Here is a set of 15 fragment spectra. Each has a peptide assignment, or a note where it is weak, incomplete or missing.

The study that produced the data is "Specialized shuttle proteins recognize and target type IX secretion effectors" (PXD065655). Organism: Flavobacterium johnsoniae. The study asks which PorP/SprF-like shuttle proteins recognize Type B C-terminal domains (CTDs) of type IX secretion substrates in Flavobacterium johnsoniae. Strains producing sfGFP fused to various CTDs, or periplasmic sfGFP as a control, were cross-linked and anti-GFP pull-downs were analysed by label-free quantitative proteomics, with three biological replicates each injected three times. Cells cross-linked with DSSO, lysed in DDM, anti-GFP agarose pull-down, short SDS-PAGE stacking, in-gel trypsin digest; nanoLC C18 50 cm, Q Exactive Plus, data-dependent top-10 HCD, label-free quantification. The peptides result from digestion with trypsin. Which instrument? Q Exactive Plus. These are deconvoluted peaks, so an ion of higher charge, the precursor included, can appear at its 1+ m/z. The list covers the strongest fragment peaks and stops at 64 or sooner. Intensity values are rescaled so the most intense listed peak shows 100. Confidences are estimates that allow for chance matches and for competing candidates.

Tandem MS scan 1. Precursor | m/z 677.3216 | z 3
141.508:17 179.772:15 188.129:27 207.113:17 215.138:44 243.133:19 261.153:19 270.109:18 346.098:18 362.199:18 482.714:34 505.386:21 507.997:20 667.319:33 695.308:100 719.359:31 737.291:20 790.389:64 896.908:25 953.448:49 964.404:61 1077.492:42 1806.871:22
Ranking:
  NEHSNLPDGLYADIETNK [90%]
Peak assignments: 215.138 -> int. IE-CO; 243.133 -> int. IE; 261.153 -> y2; 270.109 -> int. PDG; 362.199 -> y3; 482.714 -> b9^2; 695.308 -> b6; 719.359 -> y6; 790.389 -> y7; 953.448 -> y8; 964.404 -> b9; 1077.492 -> b10

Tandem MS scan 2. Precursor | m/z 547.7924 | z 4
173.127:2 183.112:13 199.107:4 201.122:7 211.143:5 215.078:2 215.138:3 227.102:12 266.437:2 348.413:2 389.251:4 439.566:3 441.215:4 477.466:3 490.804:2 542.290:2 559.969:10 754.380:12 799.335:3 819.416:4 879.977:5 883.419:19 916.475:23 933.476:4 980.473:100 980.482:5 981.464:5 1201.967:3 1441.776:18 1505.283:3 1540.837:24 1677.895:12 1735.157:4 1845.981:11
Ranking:
  EVNPAHVYTRPGTYTITLR [90%]
Protein's organism: Flavobacterium johnsoniae
Peak assignments: 201.122 -> a2; 389.251 -> y3; 559.969 -> y14^3; 1441.776 -> y12; 1540.837 -> y13; 1677.895 -> y14; 1845.981 -> y16

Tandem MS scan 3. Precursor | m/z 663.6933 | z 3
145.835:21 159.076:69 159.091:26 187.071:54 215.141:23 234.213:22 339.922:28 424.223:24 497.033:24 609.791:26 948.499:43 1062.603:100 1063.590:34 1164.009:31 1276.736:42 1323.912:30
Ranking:
  DANVDVVTIGQYLQPTKK [60%]
Peak assignments: 159.076 -> a2; 187.071 -> b2; 215.141 -> int. TI; 1062.603 -> y9; 1276.736 -> y11

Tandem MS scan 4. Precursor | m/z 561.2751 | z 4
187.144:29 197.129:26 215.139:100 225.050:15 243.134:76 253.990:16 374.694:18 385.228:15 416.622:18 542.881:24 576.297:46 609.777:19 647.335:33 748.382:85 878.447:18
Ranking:
  LTAVFESNDNDYRSLPSWK [60%]
Peak assignments: 187.144 -> a2; 197.129 -> b2-H2O; 215.139 -> b2; 576.297 -> y9^2; 748.382 -> b7

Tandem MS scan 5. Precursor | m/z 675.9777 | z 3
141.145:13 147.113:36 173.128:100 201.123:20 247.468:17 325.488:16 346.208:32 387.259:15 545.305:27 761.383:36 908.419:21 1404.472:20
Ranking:
  SLQGDGGIDFQM(+15.99)TDAQAQK [90%]
Protein's organism: Flavobacterium johnsoniae
Peak assignments: 147.113 -> y1; 173.128 -> a2; 201.123 -> b2; 346.208 -> y3; 545.305 -> y5; 761.383 -> y7; 908.419 -> y8

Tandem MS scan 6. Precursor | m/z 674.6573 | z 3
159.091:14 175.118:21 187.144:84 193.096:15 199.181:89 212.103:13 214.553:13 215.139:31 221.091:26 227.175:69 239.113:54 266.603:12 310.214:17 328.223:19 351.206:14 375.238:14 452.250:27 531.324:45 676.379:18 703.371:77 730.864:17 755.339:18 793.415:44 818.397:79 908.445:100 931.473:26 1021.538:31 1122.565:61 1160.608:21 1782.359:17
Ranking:
  YGAGDVHYLDLDGDGVISR [90%]
Protein's organism: Flavobacterium johnsoniae
Peak assignments: 175.118 -> y1; 193.096 -> a2; 221.091 -> b2; 375.238 -> y3; 531.324 -> y5; 703.371 -> y7; 818.397 -> y8; 931.473 -> y9

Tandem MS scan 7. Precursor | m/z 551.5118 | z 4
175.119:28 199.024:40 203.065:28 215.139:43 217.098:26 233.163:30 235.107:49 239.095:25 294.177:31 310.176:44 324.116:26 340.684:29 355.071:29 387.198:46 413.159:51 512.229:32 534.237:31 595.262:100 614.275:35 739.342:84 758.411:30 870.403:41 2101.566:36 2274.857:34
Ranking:
  M(+15.99)HGAVTLGDGGALHDVTNMYK [90%]
Protein's organism: Flavobacterium johnsoniae
Peak assignments: 310.176 -> y2; 324.116 -> b3-H2O; 413.159 -> b4; 512.229 -> b5; 595.262 -> b6-H2O; 739.342 -> y14^2; 870.403 -> y7

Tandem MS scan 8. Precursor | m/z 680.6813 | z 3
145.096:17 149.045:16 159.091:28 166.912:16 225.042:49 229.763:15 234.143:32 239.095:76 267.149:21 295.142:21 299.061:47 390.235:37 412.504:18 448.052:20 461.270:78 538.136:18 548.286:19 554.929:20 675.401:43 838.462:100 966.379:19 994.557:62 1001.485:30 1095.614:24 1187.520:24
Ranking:
  VDDTTWNLTGVYTIAGVSK [90%]
Protein's organism: Flavobacterium johnsoniae
Peak assignments: 159.091 -> imm(W); 234.143 -> y2; 390.235 -> y4; 461.270 -> y5; 675.401 -> y7; 838.462 -> y8; 994.557 -> y10; 1095.614 -> y11

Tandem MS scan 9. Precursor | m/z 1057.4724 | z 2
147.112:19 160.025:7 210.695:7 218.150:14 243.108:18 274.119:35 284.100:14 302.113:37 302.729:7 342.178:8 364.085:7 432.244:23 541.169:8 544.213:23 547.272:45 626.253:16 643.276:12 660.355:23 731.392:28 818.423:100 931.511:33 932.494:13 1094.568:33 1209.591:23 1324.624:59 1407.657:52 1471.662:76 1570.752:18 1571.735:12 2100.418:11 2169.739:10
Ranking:
  DWGGQVM(+15.99)DDYLSAIDDVAK [99%]
Protein's organism: Flavobacterium johnsoniae
Peak assignments: 147.112 -> y1; 218.150 -> y2; 243.108 -> int. GGQ; 274.119 -> a2; 284.100 -> b2-H2O; 302.113 -> b2; 342.178 -> int. GGQV; 432.244 -> y4; 544.213 -> b5; 547.272 -> y5; 626.253 -> b6-NH3; 643.276 -> b6; 660.355 -> y6; 731.392 -> y7; 818.423 -> y8; 931.511 -> y9; 1094.568 -> y10; 1209.591 -> y11; 1324.624 -> y12; 1407.657 -> y13-CH4SO; 1471.662 -> y13

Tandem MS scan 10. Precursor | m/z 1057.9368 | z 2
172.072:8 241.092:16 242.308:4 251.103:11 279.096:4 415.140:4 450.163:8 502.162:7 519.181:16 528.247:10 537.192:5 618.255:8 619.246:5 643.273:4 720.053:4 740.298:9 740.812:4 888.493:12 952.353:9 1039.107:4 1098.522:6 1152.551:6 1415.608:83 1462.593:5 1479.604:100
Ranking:
  DYNGSVPSDDQFFDSFM(+15.99)K [90%]
Peak assignments: 172.072 -> int. NG; 251.103 -> a2; 279.096 -> b2; 450.163 -> b4; 519.181 -> b5-H2O; 528.247 -> y4; 537.192 -> b5; 618.255 -> b6-H2O; 643.273 -> y5; 740.298 -> y12^2; 1415.608 -> y12-CH4SO; 1479.604 -> y12

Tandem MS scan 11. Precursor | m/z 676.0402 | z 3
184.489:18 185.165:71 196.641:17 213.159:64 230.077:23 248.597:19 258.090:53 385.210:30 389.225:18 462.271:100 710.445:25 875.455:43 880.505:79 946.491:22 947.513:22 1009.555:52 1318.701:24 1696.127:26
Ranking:
  IVVVDALPC(+57.02)LAALNDPAFK [90%]
Protein's organism: Flavobacterium johnsoniae
Peak assignments: 185.165 -> a2; 213.159 -> b2; 230.077 -> int. ND; 258.090 -> int. PC(+57.02); 462.271 -> y4; 710.445 -> b7; 875.455 -> y8; 946.491 -> y9

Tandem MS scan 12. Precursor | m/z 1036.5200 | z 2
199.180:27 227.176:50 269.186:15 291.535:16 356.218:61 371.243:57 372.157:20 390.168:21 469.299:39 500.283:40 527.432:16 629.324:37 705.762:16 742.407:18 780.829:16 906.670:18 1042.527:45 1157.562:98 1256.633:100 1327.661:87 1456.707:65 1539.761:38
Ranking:
  IIELM(+15.99)EAVDNWIEEPVR [99%]
Protein's organism: Flavobacterium johnsoniae
Peak assignments: 199.180 -> a2; 227.176 -> b2; 356.218 -> b3; 371.243 -> y3; 372.157 -> int. ELM(+15.99)-H2O; 390.168 -> int. ELM(+15.99); 469.299 -> b4; 500.283 -> y4; 629.324 -> y5; 742.407 -> y6; 1042.527 -> y8; 1157.562 -> y9; 1256.633 -> y10; 1327.661 -> y11; 1456.707 -> y12

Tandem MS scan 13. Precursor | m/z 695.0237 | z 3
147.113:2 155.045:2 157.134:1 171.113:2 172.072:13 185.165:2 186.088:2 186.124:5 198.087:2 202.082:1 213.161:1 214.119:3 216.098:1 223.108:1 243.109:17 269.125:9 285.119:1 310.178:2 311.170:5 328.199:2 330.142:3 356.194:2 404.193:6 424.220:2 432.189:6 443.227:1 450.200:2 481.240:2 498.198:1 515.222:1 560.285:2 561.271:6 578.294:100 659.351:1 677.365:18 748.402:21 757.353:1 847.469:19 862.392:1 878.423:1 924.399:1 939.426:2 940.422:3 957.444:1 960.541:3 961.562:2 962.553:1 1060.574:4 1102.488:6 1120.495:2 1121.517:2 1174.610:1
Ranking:
  QNISIEDKYEDILFDIK [80%]
Peak assignments: 147.113 -> y1; 243.109 -> b2; 328.199 -> a3; 356.194 -> b3; 443.227 -> b4; 578.294 -> y9^2

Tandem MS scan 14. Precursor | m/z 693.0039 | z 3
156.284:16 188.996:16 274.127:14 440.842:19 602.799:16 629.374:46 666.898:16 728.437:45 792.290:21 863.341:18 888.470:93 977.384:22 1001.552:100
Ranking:
  M(+15.99)QWTNDANVLC(+57.02)VQVLNR [90%]
Protein's organism: Flavobacterium johnsoniae
Peak assignments: 629.374 -> y5; 728.437 -> y6; 792.290 -> b6; 863.341 -> b7; 888.470 -> y7; 977.384 -> b8; 1001.552 -> y8

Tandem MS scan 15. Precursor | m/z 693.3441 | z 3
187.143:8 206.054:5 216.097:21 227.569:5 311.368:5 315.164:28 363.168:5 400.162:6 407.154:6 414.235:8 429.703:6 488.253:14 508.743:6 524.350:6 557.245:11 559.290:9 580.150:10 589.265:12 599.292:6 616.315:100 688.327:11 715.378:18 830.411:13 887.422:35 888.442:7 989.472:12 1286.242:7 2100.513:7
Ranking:
  ITPM(+15.99)TATAVTSTGDVGAAQNR [90%]
Protein's organism: Flavobacterium johnsoniae
Peak assignments: 187.143 -> a2; 488.253 -> y4; 559.290 -> y5; 599.292 -> y6-NH3; 616.315 -> y6; 715.378 -> y7; 830.411 -> y8; 887.422 -> y9